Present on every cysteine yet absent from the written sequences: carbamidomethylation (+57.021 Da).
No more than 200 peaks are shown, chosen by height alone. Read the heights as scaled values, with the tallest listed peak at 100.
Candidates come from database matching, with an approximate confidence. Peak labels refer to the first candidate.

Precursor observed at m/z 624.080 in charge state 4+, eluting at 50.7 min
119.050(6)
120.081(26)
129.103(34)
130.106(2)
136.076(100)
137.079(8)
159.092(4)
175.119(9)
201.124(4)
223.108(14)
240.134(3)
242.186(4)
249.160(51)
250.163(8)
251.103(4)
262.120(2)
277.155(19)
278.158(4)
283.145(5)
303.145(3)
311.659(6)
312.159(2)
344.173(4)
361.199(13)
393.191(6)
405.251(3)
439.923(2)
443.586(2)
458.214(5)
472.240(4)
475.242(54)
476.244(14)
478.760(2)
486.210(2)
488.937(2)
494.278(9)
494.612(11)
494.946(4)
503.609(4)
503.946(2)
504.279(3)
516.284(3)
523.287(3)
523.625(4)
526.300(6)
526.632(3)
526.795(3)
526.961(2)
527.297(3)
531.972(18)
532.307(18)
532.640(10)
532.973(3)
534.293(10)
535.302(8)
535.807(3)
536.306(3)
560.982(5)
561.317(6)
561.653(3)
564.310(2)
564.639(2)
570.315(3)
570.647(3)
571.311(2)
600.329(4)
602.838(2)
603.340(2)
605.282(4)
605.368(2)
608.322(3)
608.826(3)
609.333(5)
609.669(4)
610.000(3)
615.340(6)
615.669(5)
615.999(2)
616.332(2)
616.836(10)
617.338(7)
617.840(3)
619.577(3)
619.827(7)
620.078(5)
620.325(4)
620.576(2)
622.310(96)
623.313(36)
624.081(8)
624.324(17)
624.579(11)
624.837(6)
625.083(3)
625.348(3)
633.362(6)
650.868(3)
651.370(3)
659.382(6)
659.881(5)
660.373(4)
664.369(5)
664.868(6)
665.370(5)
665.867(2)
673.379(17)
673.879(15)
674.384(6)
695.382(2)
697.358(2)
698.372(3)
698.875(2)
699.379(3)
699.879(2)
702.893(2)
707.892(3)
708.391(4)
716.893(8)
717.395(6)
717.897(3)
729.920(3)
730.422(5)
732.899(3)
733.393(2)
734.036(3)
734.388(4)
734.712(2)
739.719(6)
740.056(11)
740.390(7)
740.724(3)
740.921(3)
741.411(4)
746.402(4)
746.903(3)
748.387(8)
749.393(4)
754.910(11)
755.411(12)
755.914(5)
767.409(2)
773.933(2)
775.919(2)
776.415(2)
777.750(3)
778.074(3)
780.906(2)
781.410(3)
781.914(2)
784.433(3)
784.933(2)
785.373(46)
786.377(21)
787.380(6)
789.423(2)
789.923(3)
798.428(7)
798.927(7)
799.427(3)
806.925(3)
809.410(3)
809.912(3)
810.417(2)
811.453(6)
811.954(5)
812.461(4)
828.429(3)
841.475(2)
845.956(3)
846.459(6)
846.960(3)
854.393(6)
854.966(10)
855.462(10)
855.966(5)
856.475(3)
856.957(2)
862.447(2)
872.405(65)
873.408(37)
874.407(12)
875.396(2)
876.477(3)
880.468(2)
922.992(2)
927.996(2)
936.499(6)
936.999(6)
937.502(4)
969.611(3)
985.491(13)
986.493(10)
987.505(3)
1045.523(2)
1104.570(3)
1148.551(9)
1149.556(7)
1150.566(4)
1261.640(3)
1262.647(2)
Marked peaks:
y1 +R 175.119
y2 +W 361.199
y3 +N 475.242
y4 +F 622.310
y4++ 311.659
y5 +Y 785.373
y5++ 393.191
y6 +S 872.405
y7 +L 985.491
y8 +Y 1148.551
y9 +L 1261.640
y12++ +NNK 809.410
y17+++ 739.719
b2 +YL 277.155
b3 +K 405.251
b4 +E 534.293
b5 +V 633.362
b6 +D 748.387
b7 +K 876.477
b9 +NN 1104.570
b10++ +K 616.836
b11++ +L 673.379
b12++ +Y 754.910
b12+++ 503.609
b13++ +L 811.453
b14++ +S 854.966
b14+++ 570.315
b15++ +Y 936.499
y2-NH3 344.173
y3-NH3 458.214
y4-NH3 605.282
y4-NH3++ 303.145
y6-H2O 854.393
b4-H2O 516.284
b10-NH3++ 608.322
b11-H2O++ 664.369
b11-NH3++ 664.868
b12-NH3++ 746.402
b14-H2O++ 845.956
b14-NH3++ 846.459
a2 249.160
a5 605.368
parent-H2O++++ 619.577
parent-NH3++++ 619.827
parent++++ 624.081
internal LS 201.124
internal SY-CO 223.108
internal LK 242.186
internal SY 251.103
internal FN 262.120
internal KEVD 472.240
imm. F 120.081
imm. Y 136.076
imm. W 159.092
imm. Y 13C 137.079
a2 13C 250.163
b2 13C 278.158
y4++ 13C 312.159
y3 13C 476.244
b12+++ 13C 503.946
b12+++ 13C2 504.279
b14+++ 13C 570.647
b10-NH3++ 13C 608.826
b10++ 13C 617.338
b10++ 13C2 617.840
parent-NH3++++ 13C 620.078
parent-NH3++++ 13C2 620.325
parent-NH3++++ 13C3 620.576
y4 13C 623.313
b11-NH3++ 13C 665.370
b11-NH3++ 13C2 665.867
b11++ 13C 673.879
b11++ 13C2 674.384
y17+++ 13C 740.056
y17+++ 13C2 740.390
y17+++ 13C3 740.724
b12-NH3++ 13C 746.903
b6 13C 749.393
b12++ 13C 755.411
b12++ 13C2 755.914
y5 13C 786.377
y5 13C2 787.380
y12++ 13C 809.912
y12++ 13C2 810.417
b13++ 13C 811.954
b13++ 13C2 812.461
b14-NH3++ 13C 846.960
b14++ 13C 855.462
b14++ 13C2 855.966
b14++ 13C3 856.475
y6 13C 873.408
y6 13C2 874.407
b15++ 13C 936.999
b15++ 13C2 937.502
y7 13C 986.493
y8 13C 1149.556
y8 13C2 1150.566
y9 13C 1262.647
Rank 1: YLKEVDKNNKLYLSYFNWR (99%)
Molecular formula: C118H173N29O31; Monoisotopic mass: 2492.2852 Da; Explained intensity: 71%; From protein: 4-galactosyl-N-acetylglucosaminide 3-alpha-L-fucosyltransferase 9 (FUT9, Q9Y231); Stretches of unproven order: Y1-L2

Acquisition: Source organism: Homo sapiens. Enzyme: trypsin. Fragmentation by HCD.